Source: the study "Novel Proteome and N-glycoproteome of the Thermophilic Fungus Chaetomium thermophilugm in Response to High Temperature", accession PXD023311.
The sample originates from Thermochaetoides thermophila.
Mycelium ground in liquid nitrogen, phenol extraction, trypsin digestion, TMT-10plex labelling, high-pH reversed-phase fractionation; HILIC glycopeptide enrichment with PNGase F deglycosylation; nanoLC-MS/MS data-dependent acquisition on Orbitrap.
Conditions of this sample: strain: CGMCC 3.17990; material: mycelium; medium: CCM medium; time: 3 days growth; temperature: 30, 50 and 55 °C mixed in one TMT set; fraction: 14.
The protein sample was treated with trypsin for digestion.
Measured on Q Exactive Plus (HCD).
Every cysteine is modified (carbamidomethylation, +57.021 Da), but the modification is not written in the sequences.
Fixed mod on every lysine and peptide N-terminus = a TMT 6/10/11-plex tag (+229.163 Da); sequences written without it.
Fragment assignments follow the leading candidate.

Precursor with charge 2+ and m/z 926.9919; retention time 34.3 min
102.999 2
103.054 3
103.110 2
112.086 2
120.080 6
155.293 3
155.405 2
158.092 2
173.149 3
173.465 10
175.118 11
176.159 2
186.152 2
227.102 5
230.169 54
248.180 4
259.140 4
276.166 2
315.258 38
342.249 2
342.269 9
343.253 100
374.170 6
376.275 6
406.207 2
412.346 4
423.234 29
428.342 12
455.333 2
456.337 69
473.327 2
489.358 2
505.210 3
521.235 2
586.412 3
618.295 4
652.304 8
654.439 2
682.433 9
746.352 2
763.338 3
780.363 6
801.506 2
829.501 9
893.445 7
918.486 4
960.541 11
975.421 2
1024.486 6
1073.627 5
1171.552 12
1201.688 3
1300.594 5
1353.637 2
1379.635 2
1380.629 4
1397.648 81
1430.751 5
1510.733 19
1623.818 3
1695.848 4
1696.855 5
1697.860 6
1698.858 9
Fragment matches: 112.086 -> immonium R-17; 120.080 -> immonium F; 158.092 -> y1-17; 175.118 -> y1; 227.102 -> int. PE; 230.169 -> intact tag; 259.140 -> y2-17; 276.166 -> y2; 315.258 -> a1; 343.253 -> b1; 374.170 -> int. PEF; 406.207 -> y3-17; 423.234 -> y3; 428.342 -> a2; 456.337 -> b2; 505.210 -> int. PEFM; 521.235 -> y4-17; 618.295 -> int. PEFML; 652.304 -> y6; 654.439 -> a4; 682.433 -> b4; 746.352 -> int. PEFMLQ; 763.338 -> y7-17; 780.363 -> y7; 801.506 -> a5; 829.501 -> b5; 893.445 -> y8; 918.486 -> p-17^2; 960.541 -> b6; 1024.486 -> y9; 1073.627 -> b7; 1171.552 -> y10; 1201.688 -> b8; 1300.594 -> y11; 1379.635 -> y12-18; 1380.629 -> y12-17; 1397.648 -> y12; 1430.751 -> b11; 1510.733 -> y13
Peptide: IIPEFMLQGGDFTR, 0.99
Molecular formula: C82[13C]4H134N19[15N]O23S; Mass error: -3.4 ppm; Explained intensity: 86%; Cleavages seen: 11 of 13; Species: Chaetomium thermophilum; Measured neutral mass: 1851.969 Da